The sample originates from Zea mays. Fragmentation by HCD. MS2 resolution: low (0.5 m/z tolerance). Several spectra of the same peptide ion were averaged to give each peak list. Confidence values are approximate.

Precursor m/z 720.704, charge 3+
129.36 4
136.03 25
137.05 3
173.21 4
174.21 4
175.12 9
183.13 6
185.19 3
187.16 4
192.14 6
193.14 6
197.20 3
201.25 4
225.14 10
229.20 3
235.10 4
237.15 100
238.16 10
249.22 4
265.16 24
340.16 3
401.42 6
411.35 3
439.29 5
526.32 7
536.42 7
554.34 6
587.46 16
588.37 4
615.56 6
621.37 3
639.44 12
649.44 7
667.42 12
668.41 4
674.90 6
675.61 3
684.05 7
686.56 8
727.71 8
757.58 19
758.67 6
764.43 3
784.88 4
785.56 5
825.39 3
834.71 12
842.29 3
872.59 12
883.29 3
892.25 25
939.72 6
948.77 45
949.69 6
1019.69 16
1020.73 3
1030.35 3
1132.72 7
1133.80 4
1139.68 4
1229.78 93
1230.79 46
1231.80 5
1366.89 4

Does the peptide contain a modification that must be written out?
The answer is no.

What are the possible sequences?
TYLDVDSHPLFDAVGELLR [confident]

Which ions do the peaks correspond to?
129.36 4 unassigned
136.03 25 Y immonium
137.05 3 unassigned
173.21 4 unassigned
174.21 4 unassigned
175.12 9 y1
183.13 6 unassigned
185.19 3 unassigned
187.16 4 unassigned
192.14 6 unassigned
193.14 6 unassigned
197.20 3 unassigned
201.25 4 y3^2
225.14 10 unassigned
229.20 3 unassigned
235.10 4 unassigned
237.15 100 a2
238.16 10 unassigned
249.22 4 unassigned
265.16 24 b2
340.16 3 unassigned
401.42 6 y3
411.35 3 unassigned
439.29 5 unassigned
526.32 7 unassigned
536.42 7 unassigned
554.34 6 unassigned
587.46 16 y5
588.37 4 y5 iso1
615.56 6 y11^2
621.37 3 unassigned
639.44 12 unassigned
649.44 7 unassigned
667.42 12 unassigned
668.41 4 unassigned
674.90 6 unassigned
675.61 3 unassigned
684.05 7 y12^2
686.56 8 y6
727.71 8 y13^2
757.58 19 y7
758.67 6 y7 iso1
764.43 3 unassigned
784.88 4 unassigned
785.56 5 unassigned
825.39 3 unassigned
834.71 12 y15^2
842.29 3 unassigned
872.59 12 y8
883.29 3 unassigned
892.25 25 y16^2
939.72 6 unassigned
948.77 45 y17^2
949.69 6 unassigned
1019.69 16 y9
1020.73 3 y9 iso1
1030.35 3 y18^2
1132.72 7 y10
1133.80 4 y10 iso1
1139.68 4 unassigned
1229.78 93 y11
1230.79 46 y11 iso1
1231.80 5 unassigned
1366.89 4 y12

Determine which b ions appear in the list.
b2.

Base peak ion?
The ion observed at m/z 237.15 is a2. It represents the first 2 residues (TY), charge 1+, minus CO.